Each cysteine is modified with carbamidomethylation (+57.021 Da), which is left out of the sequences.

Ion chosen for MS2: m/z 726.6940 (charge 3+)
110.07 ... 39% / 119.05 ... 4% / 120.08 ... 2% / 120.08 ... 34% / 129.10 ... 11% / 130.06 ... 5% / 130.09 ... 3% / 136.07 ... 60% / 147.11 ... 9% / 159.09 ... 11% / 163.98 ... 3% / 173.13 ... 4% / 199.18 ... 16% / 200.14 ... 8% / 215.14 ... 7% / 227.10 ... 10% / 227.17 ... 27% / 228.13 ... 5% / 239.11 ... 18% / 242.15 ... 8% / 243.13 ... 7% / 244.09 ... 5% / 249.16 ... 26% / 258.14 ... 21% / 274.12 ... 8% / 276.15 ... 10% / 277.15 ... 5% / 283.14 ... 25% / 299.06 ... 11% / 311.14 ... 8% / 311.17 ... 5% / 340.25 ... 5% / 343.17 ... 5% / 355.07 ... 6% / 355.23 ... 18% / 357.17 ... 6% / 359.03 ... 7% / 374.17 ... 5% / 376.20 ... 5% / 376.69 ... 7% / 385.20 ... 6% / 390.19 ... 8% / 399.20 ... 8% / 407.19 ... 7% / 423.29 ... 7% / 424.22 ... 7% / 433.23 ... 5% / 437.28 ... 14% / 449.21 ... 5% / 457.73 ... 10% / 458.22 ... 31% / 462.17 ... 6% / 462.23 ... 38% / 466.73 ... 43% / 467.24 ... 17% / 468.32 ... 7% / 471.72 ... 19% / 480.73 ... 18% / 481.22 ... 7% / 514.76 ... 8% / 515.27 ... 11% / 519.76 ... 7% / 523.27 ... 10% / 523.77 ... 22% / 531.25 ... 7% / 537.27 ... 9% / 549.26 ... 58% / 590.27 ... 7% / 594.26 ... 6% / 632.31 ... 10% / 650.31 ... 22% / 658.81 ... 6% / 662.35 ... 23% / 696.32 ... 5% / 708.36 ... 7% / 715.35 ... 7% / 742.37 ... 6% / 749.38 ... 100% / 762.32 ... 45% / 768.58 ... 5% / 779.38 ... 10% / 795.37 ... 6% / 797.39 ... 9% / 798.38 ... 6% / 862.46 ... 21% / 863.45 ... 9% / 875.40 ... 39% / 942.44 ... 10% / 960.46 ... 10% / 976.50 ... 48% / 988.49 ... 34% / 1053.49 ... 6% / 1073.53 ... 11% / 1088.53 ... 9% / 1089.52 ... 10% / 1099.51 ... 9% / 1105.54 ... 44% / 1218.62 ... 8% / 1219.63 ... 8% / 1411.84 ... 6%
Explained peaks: y1 +K (147.11), y2 +E (276.15), y3 +W (462.23), y4 +S (549.26), y5 +L (662.35), y6 +S (749.38), y7 +I (862.46), y8 +N (976.50), y9 +E (1105.54), y10 +L (1218.62), b2 +HT (239.11), b4 +KG (424.22), b6 +PE (650.31), b7 +F (797.39), b7++ (399.20), b8 +Y (960.46), b8++ (480.73), b9 +L (1073.53), b9++ (537.27), b11++ +EN (658.81), b12++ +I (715.35), y1-H2O (129.10), y1-NH3 (130.09), y2-H2O (258.14), y2-NH3++ (130.06), y4-H2O (531.25), y9-NH3 (1088.53), b4-NH3 (407.19), b6-H2O (632.31), b7-H2O (779.38), b7-H2O++ (390.19), b8-H2O (942.44), b8-H2O++ (471.72), int. NI-CO (200.14), int. LE-CO (215.14), int. PE (227.10), int. NI (228.13), int. LE (243.13), int. EN (244.09), int. YL-CO (249.16), int. SW (274.12), int. YL (277.15), int. FY-CO (283.14), int. FY (311.14), int. LEN (357.17), int. PEF (374.17), H immonium (110.07), F immonium (120.08), Y immonium (136.07), W immonium (159.09)
Proposed sequence: HTKGPEFYLENISLSWEK
Reliability: 99%
Modifications: none | Protein: Testis-expressed protein 13A (TEX13A, Q9BXU3) | Position in protein: 28-45 | Organism: Homo sapiens

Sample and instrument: This sample is of Homo sapiens origin. Protein cleavage by trypsin. Method used for fragmentation: HCD.